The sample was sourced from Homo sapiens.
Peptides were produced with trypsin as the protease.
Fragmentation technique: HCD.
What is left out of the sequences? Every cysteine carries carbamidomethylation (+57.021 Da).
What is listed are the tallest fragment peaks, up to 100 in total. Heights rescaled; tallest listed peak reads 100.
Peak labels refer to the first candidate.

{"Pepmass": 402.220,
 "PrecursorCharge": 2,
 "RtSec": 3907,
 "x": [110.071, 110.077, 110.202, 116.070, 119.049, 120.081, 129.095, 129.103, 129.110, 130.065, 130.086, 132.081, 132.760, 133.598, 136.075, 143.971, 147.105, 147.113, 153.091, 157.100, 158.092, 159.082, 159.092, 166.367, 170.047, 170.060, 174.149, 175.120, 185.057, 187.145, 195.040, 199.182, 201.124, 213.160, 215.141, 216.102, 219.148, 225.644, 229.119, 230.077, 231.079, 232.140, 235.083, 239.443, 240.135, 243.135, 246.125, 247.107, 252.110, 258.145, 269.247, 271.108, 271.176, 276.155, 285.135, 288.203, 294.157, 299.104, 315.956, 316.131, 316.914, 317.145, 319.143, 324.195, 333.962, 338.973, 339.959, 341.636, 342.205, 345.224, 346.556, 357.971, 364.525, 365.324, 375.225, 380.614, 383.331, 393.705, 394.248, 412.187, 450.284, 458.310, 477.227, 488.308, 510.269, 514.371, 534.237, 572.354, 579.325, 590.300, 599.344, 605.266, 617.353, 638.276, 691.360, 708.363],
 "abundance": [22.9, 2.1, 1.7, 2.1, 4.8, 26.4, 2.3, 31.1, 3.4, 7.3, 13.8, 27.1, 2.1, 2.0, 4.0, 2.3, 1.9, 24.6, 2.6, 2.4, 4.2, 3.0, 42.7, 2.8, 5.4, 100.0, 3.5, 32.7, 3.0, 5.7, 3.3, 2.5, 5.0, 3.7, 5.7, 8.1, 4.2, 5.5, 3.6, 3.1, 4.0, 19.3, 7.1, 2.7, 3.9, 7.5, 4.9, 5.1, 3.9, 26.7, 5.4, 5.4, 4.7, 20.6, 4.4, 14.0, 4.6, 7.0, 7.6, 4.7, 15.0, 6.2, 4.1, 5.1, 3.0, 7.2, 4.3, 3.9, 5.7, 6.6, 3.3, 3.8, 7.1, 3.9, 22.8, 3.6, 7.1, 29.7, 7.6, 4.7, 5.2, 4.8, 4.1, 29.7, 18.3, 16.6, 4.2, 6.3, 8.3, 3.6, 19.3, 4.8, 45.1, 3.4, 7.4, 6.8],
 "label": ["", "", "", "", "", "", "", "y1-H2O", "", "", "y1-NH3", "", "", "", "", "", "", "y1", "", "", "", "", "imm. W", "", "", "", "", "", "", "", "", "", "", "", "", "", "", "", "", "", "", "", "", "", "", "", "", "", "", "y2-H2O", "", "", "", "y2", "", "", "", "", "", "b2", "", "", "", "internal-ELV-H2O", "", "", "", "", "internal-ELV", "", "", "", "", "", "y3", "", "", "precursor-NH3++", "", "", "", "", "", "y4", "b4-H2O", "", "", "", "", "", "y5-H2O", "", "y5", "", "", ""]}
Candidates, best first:
1. WELVEK	99%
Mods: none
Monoisotopic mass: 802.4225 Da
Intensity explained: 36%
Bonds covered: 5 of 5
Protein match: E3 ubiquitin-protein ligase RNF34 (RNF34, Q969K3)
Location: 290-295
Order not fixed by the main ion series: none